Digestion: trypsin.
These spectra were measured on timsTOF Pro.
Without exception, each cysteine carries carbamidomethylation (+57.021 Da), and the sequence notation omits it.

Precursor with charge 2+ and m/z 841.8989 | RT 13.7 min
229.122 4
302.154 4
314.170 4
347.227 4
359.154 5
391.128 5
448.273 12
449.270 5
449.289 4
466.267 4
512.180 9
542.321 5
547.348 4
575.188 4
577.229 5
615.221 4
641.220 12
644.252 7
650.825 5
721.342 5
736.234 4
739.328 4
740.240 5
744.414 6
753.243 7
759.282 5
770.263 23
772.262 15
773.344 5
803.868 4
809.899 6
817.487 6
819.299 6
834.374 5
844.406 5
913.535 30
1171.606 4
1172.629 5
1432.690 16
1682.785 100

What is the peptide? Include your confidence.
SYNM[+15.9949]EEPPTAVTLSK
Posterior probability: 0.99

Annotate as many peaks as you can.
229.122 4 ?
302.154 4 ?
314.170 4 ?
347.227 4 y3
359.154 5 ?
391.128 5 int(NM[+15.9949]E)
448.273 12 y4
449.270 5 ?
449.289 4 ?
466.267 4 int(PPTAV)
512.180 9 b4
542.321 5 ?
547.348 4 y5
575.188 4 ?
577.229 5 ?
615.221 4 ?
641.220 12 b5
644.252 7 ?
650.825 5 y12-H2O++
721.342 5 ?
736.234 4 ?
739.328 4 ?
740.240 5 ?
744.414 6 ?
753.243 7 b6-NH3
759.282 5 ?
770.263 23 b6
772.262 15 ?
773.344 5 ?
803.868 4 ?
809.899 6 p-CH4SO++
817.487 6 ?
819.299 6 ?
834.374 5 ?
844.406 5 ?
913.535 30 y9
1171.606 4 y11
1172.629 5 ?
1432.690 16 y13
1682.785 100 p

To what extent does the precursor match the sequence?
m/z (calc) = 841.9007; error = -2.2 ppm.

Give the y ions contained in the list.
y3, y4, y5, y9, y11 and y13.

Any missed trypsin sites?
Zero missed sites.